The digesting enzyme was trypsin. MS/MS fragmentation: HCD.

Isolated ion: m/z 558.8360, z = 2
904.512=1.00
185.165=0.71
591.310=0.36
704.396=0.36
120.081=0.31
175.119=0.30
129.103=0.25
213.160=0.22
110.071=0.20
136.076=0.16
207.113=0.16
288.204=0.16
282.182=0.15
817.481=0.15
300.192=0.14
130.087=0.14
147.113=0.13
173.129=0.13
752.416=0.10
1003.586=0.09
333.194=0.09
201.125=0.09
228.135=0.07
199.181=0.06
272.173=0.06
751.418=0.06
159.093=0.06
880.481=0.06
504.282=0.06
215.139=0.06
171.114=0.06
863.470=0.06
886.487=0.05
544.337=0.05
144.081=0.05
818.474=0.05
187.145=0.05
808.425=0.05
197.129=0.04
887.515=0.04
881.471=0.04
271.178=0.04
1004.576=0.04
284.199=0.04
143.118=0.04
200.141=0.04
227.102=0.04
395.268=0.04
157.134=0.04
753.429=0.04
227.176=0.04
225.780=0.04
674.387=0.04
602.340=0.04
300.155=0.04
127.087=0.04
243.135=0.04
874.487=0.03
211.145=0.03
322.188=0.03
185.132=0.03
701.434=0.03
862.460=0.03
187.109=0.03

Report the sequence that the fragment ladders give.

Precursor at m/z 558.8360 and 2+, hence neutral mass 1115.657 Da.

y series | from C-terminus | start H2O + H+ (19.018):
y1 175.119: +156.101 = R
y2 288.204: +113.085 = L/I
y4 504.282: +216.078 = a gap, perhaps C + L/I, or D + T, or E + S
y5 591.310: +87.028 = S
y6 704.396: +113.086 = L/I
y7 817.481: +113.085 = L/I
y8 904.512: +87.031 = S
From the final y ion to the whole peptide (MH+): 212.15 = a gap, perhaps L/I + V

b ions: N-terminus first, starting mass one proton (1.007):
b2 213.160: +212.153 = a gap, perhaps L/I + V
b3 300.192: +87.032 = S

That gives (212.153 Da)SLLS(216.078 Da)LR; these steps do not settle the rest. L stands for leucine or isoleucine, which have the same mass.

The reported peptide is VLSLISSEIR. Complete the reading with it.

Gap 212.153 -> VL (212.152)
Gap 216.078 -> SE (216.075)
Peptide mass: 1115.655 Da (calculated).

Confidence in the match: confident, 99%
Annotated peaks:
| m/z | ion |
|---|---|
| 175.119 | y1 |
| 288.204 | y2 |
| 504.282 | y4 |
| 591.310 | y5 |
| 704.396 | y6 |
| 817.481 | y7 |
| 904.512 | y8 |
| 213.160 | b2 |
| 300.192 | b3 |
| 271.178 | y2-NH3 |
| 282.182 | b3-H2O |
| 395.268 | b4-H2O |
| 185.165 | a2 |
| 173.129 | internal-LS-CO |
| 199.181 | internal-LI-CO |
| 201.125 | internal-LS |
| 215.139 | internal-EI-CO |
| 227.176 | internal-LI |
| 243.135 | internal-EI |